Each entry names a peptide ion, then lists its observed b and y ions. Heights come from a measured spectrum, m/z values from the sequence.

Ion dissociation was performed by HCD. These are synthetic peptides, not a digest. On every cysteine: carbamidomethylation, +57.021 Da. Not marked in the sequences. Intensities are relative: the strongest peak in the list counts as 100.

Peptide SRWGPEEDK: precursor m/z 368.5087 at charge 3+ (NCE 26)
147.113 = 18 = y1
215.614 = 1 = b3^2
244.140 = 15 = b2
262.140 = 20 = y2
292.651 = 6 = b5^2
309.142 = 25 = y5^2
337.653 = 2 = y6^2
357.172 = 1 = b6^2
391.182 = 10 = y3
430.220 = 7 = b3
487.241 = 100 = b4
508.743 = 4 = y8^2
520.225 = 24 = y4
584.294 = 1 = b5
617.278 = 17 = y5
674.299 = 5 = y6
713.337 = 3 = b6

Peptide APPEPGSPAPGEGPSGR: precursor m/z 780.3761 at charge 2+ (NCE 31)
169.097 = 28 = b2
175.119 = 1 = y1
232.140 = 1 = y2
266.150 = 8 = b3
378.685 = 1 = y8^2
395.193 = 28 = b4
416.225 = 1 = y4
462.730 = 2 = y10^2
473.247 = 9 = y5
492.245 = 1 = b5
583.283 = 27 = y13^2
636.299 = 6 = b7
696.331 = 13 = y15^2
733.352 = 1 = b8
744.857 = 100 = y16^2
756.363 = 16 = y8
804.389 = 4 = b9
827.401 = 2 = y9
924.453 = 23 = y10
1011.485 = 4 = y11
1068.507 = 6 = y12
1087.505 = 2 = b12
1165.560 = 66 = y13
1294.602 = 5 = y14
1391.655 = 51 = y15

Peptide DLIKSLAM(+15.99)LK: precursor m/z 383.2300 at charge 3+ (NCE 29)
147.113 = 79 = y1
229.118 = 24 = b2
260.197 = 31 = y2
403.744 = 64 = y7^2
407.232 = 11 = y3
460.286 = 100 = y8^2
478.269 = 42 = y4
516.828 = 38 = y9^2
591.353 = 14 = y5
678.385 = 88 = y6

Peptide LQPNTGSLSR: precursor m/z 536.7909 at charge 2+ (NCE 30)
175.119 = 1 = y1
242.150 = 24 = b2
262.151 = 1 = y2
375.235 = 1 = y3
416.220 = 38 = y8^2
462.267 = 1 = y4
480.249 = 1 = y9^2
519.289 = 5 = y5
620.336 = 7 = y6
734.379 = 6 = y7
831.432 = 100 = y8

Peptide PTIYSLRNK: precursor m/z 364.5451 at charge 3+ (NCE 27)
147.113 = 6 = y1
199.108 = 23 = b2
261.156 = 3 = y2
265.674 = 2 = y4^2
309.190 = 5 = y5^2
312.192 = 7 = b3
390.722 = 62 = y6^2
416.240 = 4 = b7^2
417.257 = 10 = y3
447.264 = 56 = y7^2
473.261 = 5 = b8^2
475.255 = 3 = b4
497.788 = 93 = y8^2
530.341 = 12 = y4
562.287 = 2 = b5
617.373 = 53 = y5
780.436 = 100 = y6
893.520 = 2 = y7

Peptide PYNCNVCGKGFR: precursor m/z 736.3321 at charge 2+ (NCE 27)
175.119 = 17 = y1
261.123 = 37 = b2
375.166 = 28 = b3
379.209 = 35 = y3
507.304 = 7 = y4
535.197 = 9 = b4
547.231 = 5 = b9^2
549.253 = 10 = y9^2
564.325 = 29 = y5
606.274 = 100 = y10^2
649.240 = 9 = b5
687.806 = 79 = y11^2
724.356 = 59 = y6
748.308 = 16 = b6
823.424 = 23 = y7
937.467 = 37 = y8
1093.455 = 14 = b9
1097.498 = 41 = y9
1211.541 = 74 = y10
1297.545 = 5 = b11
1374.604 = 21 = y11

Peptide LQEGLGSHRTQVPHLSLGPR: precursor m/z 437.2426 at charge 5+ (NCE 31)
175.119 = 5 = y1
242.150 = 16 = b2
272.172 = 4 = y2
321.700 = 3 = y6^2
329.193 = 25 = y3
371.193 = 2 = b3
390.230 = 6 = y7^2
402.231 = 3 = y11^3
403.211 = 1 = b11^3
428.214 = 7 = b4
436.234 = 4 = b12^3
438.756 = 21 = y8^2
442.277 = 33 = y4
454.265 = 7 = y12^3
488.290 = 1 = y9^2
499.951 = 14 = y13^3
514.271 = 17 = b14^3
528.962 = 18 = y14^3
529.309 = 100 = y5
540.283 = 2 = b10^2
547.969 = 74 = y15^3
585.664 = 9 = y16^3
602.844 = 1 = y11^2
604.313 = 3 = b11^2
604.671 = 26 = y17^3
642.393 = 31 = y6
647.685 = 4 = y18^3
653.847 = 3 = b12^2
680.894 = 2 = y12^2
749.423 = 2 = y13^2
779.452 = 7 = y7
821.450 = 2 = y15^2
876.505 = 11 = y8

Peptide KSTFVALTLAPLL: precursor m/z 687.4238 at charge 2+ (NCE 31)
132.102 = 4 = y1
216.134 = 1 = b2
245.186 = 14 = y2
317.182 = 1 = b3
342.239 = 100 = y3
413.276 = 11 = y4
424.747 = 4 = b8^2
464.250 = 1 = b4
481.289 = 5 = b9^2
516.808 = 7 = b10^2
563.319 = 7 = b5
565.334 = 3 = b11^2
627.408 = 1 = y6
634.356 = 8 = b6
747.440 = 11 = b7
848.488 = 15 = b8
961.572 = 14 = b9
1032.609 = 54 = b10
1242.746 = 2 = b12

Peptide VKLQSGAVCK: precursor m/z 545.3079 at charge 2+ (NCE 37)
147.113 = 15 = y1
228.171 = 39 = b2
307.143 = 100 = y2
341.255 = 22 = b3
342.706 = 1 = b7^2
375.184 = 1 = y7^2
406.212 = 29 = y3
431.726 = 1 = y8^2
469.313 = 2 = b4
477.249 = 8 = y4
495.774 = 47 = y9^2
534.270 = 21 = y5
621.302 = 57 = y6
684.404 = 12 = b7
749.361 = 25 = y7
783.472 = 4 = b8
862.445 = 72 = y8
943.503 = 1 = b9
990.540 = 3 = y9